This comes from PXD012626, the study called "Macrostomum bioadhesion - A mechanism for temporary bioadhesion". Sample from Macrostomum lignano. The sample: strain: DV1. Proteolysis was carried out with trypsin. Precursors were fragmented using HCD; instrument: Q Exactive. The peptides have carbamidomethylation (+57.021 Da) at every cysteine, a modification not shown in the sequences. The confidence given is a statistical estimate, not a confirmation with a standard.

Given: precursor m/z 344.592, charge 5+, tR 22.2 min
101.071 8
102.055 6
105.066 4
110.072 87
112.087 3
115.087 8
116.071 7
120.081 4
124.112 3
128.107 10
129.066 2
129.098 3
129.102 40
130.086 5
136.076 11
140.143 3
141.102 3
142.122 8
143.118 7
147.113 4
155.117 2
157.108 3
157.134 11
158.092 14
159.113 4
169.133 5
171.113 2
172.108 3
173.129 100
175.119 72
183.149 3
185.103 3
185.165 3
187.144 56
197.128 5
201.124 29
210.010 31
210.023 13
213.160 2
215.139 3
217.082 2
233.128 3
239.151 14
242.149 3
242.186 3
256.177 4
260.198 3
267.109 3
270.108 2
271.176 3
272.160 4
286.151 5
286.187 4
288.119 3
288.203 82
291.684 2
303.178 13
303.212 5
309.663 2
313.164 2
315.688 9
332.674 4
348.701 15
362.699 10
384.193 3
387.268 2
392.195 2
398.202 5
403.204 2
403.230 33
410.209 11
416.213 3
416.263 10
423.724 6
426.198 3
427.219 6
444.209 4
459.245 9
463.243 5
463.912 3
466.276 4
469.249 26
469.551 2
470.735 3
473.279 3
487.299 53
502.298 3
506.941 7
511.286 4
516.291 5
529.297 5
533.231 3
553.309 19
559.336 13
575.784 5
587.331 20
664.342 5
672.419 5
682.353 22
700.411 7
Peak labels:
* 175.119 = y1 +R
* 303.212 = y2 +K
* 466.276 = y3 +Y
* 553.309 = y4 +S
* 682.353 = y5 +E
* 410.209 = y6 2+ +H
* 575.784 = y9 2+ +PYA
* 384.193 = y9 3+
* 469.249 = y11 3+ +VR
* 506.941 = y12 3+ +I
* 201.124 = b2 +VT
* 157.108 = y1-H2O
* 158.092 = y1-NH3
* 286.187 = y2-NH3
* 664.342 = y5-H2O
* 332.674 = y5-H2O 2+
* 173.129 = a2
* 516.291 = VRPY internal
* 102.055 = immonium E
* 110.072 = immonium H
* 112.087 = immonium R-NH3
* 136.076 = immonium Y
Rank 1: VTIVRPYAHESYKR - 99%
PTMs: none
Formula: C78H123N23O21
Intensity explained: 40%
Bond coverage: 9 of 13
Observed mass: 1717.924 Da
Order taken from the database: V1-T2, V4-R5, P6-A8